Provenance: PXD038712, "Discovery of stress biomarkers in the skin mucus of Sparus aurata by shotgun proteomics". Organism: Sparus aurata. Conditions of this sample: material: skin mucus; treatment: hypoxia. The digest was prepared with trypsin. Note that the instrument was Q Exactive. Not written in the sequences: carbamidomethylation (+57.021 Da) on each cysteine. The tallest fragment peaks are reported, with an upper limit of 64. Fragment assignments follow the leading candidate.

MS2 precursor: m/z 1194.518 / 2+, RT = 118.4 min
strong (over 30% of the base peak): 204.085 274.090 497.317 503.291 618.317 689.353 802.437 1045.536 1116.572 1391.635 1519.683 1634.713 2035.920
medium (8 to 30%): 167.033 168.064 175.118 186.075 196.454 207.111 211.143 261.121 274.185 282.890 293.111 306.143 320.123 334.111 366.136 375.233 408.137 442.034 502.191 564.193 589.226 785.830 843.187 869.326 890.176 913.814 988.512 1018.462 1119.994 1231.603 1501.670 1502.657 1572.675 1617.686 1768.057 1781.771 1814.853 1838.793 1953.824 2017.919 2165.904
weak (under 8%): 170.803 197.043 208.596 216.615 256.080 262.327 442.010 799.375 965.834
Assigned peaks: [(175.118, "y1 +R"), (274.185, "y2 +V"), (375.233, "y3 +T"), (503.291, "y4 +Q"), (618.317, "y5 +D"), (689.353, "y6 +A"), (802.437, "y7 +I"), (988.512, "y8 +W"), (1045.536, "y9 +G"), (1116.572, "y10 +A"), (1231.603, "y11 +D"), (1391.635, "y12 +C"), (1519.683, "y13 +Q"), (1634.713, "y14 +D"), (1781.771, "y15 +F"), (1838.793, "y16 +G"), (1953.824, "y17 +D"), (306.143, "b3 +AAY"), (869.326, "b8"), (1501.670, "y13-H2O"), (1502.657, "y13-NH3"), (1617.686, "y14-NH3"), (589.226, "b6-H2O"), (293.111, "internal YE"), (320.123, "internal DGF"), (408.137, "internal YED")]
Peptide call: AAYEDGFDQCDAGWIADQTVR
Posterior probability: 0.99
Elemental formula: C102H146N28O37S | Monoisotopic mass: 2387.0124 Da | Explained intensity: 60% | Cleavages seen: 18 of 20 | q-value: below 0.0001